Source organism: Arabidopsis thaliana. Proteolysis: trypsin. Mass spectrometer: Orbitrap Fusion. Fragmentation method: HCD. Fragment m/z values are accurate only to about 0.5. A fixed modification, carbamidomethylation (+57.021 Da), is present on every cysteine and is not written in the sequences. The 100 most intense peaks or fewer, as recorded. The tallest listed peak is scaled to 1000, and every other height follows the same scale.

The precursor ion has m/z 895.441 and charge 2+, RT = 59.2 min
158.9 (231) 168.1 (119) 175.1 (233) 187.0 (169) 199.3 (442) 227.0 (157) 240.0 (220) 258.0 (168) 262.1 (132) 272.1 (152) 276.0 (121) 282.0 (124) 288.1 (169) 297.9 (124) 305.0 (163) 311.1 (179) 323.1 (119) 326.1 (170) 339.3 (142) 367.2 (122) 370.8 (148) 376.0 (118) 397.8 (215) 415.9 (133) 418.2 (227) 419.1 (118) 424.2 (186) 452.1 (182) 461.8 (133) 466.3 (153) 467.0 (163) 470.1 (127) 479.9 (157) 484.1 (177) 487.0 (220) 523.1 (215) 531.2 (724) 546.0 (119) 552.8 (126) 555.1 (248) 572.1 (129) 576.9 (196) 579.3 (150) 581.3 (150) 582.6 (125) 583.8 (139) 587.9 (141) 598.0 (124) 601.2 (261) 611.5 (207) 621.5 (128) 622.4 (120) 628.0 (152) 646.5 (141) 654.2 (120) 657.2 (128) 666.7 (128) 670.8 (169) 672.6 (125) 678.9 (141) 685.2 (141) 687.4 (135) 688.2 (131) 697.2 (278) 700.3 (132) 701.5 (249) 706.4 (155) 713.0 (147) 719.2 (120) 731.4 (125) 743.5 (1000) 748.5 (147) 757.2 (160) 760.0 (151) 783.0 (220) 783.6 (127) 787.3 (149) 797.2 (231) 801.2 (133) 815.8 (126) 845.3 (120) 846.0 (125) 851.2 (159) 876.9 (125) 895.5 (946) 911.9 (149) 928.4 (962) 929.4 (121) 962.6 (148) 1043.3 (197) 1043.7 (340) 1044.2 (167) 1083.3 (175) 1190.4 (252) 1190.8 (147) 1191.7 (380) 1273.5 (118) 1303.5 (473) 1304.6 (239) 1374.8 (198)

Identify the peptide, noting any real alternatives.
TGEQALFDGQPDLKDR
How sure: 0.99

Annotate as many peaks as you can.
b2 at 158.9 | y1 at 175.1 | b3 at 288.1 | y3 at 418.2 | b5-NH3 at 470.1 | b5 at 487.0 | y4 at 531.2 | a7 at 719.2 | y6 at 743.5 | b8-NH3 or y15++ at 845.3 | y8 at 928.4 | y8 13C at 929.4 | y9 at 1043.7 | y10 at 1190.4 | y11 at 1303.5 | y11 13C at 1304.6 | y12 at 1374.8

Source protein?
Transcription factor SPATULA (SPT, Q9FUA4), residues 356 to 371 (shared; other genes: 3).